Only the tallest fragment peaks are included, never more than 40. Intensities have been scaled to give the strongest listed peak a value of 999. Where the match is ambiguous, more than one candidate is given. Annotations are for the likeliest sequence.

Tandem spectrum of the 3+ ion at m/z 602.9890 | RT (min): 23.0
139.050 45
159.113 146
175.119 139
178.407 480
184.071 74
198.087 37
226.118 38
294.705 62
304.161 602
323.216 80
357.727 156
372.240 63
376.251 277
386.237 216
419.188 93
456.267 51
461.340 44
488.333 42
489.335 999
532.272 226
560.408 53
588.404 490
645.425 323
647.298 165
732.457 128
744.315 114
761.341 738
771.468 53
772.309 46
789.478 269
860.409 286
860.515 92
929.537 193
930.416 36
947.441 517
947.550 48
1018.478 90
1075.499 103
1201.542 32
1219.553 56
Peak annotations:
489.335	b2
761.341	y6
304.161	y2
947.441	y8
588.404	b3
645.425	b4
860.409	y7
376.251	b1
789.478	b6
532.272	y4
929.537	b8-H2O
647.298	y5
175.119	y1
732.457	b5
744.315	y6-NH3
1075.499	y10
419.188	y3
860.515	b7
1018.478	y9
1219.553	y12
771.468	b6-H2O
560.408	a3
947.550	b8
461.340	a2
930.416	y8-NH3
1201.542	y12-H2O
ID: [TMTpro]-ALVGSGASVNDLDER
ID confidence: 0.99
Also possible: n/a
Modified residues: a TMTpro tag on the N-terminus
Theoretical neutral mass: 1805.9444 Da
Precursor mass error: +0.4 ppm
Share of listed intensity explained: 80%
Cleavages seen: 14 of 14
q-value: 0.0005
From protein: Serine/threonine-protein phosphatase 6 regulatory ankyrin repeat subunit A (ANKRD28, O15084)
Residues: 456-470
Taxon: Homo sapiens
Observed mass: 1805.945 Da
Peptide ends: one end was not made by the enzyme
Order taken from the database: none

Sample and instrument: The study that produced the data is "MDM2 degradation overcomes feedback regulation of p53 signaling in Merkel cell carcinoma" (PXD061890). Organism: Homo sapiens. Proteins were cut into peptides with trypsin. Instrument: Orbitrap Fusion Lumos, HCD.